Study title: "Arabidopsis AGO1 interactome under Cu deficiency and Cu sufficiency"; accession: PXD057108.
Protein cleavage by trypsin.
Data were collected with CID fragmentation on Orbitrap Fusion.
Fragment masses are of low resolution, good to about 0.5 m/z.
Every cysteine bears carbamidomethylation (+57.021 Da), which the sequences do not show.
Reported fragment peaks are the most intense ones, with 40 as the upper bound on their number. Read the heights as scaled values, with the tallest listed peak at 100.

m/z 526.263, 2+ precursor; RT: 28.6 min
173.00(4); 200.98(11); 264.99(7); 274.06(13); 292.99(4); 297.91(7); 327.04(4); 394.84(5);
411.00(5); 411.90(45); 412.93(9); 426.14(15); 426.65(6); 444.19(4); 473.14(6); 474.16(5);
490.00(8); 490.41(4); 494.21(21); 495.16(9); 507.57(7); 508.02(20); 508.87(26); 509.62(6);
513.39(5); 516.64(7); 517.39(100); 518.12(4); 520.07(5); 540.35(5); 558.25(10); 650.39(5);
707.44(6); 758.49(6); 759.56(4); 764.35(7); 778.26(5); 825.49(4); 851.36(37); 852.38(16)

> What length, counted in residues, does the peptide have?
Residues: 11.

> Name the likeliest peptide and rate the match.
- AESGGGVGYVR: very strong

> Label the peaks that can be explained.
y2 = 274.06 | y4 = 494.21 | y6 = 650.39 | y7 = 707.44 | y8 = 764.35 | y9 = 851.36 | y9^2+ = 426.14 | b2 = 200.98 | b7 = 558.25 | b9 = 778.26 | b4-H2O = 327.04 | a2 = 173.00 | precursor-H2O^2+ = 517.39 | y4 iso1 = 495.16 | y9 iso1 = 852.38

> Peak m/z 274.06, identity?
At m/z 274.06: y2, corresponding to the last 2 residues (VR), charge 1+.

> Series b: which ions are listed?
b2, b7 and b9.

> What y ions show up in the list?
y2, y4, y6, y7, y8 and y9.

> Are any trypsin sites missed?
Count: 0.